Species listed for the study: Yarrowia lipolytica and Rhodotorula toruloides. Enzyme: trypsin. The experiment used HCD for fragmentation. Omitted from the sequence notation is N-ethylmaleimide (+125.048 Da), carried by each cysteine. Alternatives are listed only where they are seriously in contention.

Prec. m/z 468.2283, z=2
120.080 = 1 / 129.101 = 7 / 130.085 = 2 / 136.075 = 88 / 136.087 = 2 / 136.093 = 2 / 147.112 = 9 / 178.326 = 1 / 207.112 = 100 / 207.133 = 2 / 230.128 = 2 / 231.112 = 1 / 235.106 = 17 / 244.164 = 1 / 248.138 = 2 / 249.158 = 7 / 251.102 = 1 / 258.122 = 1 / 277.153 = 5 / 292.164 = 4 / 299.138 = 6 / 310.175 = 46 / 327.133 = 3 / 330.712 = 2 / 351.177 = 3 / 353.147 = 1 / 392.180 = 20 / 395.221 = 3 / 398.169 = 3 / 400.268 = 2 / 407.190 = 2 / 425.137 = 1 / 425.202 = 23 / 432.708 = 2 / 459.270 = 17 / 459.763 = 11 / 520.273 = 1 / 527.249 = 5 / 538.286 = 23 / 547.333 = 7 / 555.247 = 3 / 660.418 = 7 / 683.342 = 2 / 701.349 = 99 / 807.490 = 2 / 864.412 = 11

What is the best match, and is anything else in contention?
1) AYYIDYK (99%)

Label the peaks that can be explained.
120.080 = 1 ? / 129.101 = 7 y1-H2O / 130.085 = 2 y1-NH3 / 136.075 = 88 Y immonium / 136.087 = 2 ? / 136.093 = 2 ? / 147.112 = 9 y1 / 178.326 = 1 ? / 207.112 = 100 a2 / 207.133 = 2 ? / 230.128 = 2 ? / 231.112 = 1 ? / 235.106 = 17 b2 / 244.164 = 1 ? / 248.138 = 2 ? / 249.158 = 7 internal-YI-CO / 251.102 = 1 ? / 258.122 = 1 ? / 277.153 = 5 internal-YI / 292.164 = 4 y2-H2O / 299.138 = 6 internal-YY-CO / 310.175 = 46 y2 / 327.133 = 3 internal-YY / 330.712 = 2 ? / 351.177 = 3 y5²⁺ / 353.147 = 1 ? / 392.180 = 20 internal-YID / 395.221 = 3 ? / 398.169 = 3 b3 / 400.268 = 2 ? / 407.190 = 2 y3-H2O / 425.137 = 1 ? / 425.202 = 23 y3 / 432.708 = 2 y6²⁺ / 459.270 = 17 ? / 459.763 = 11 ? / 520.273 = 1 y4-H2O / 527.249 = 5 ? / 538.286 = 23 y4 / 547.333 = 7 ? / 555.247 = 3 internal-YYID / 660.418 = 7 ? / 683.342 = 2 y5-H2O / 701.349 = 99 y5 / 807.490 = 2 ? / 864.412 = 11 y6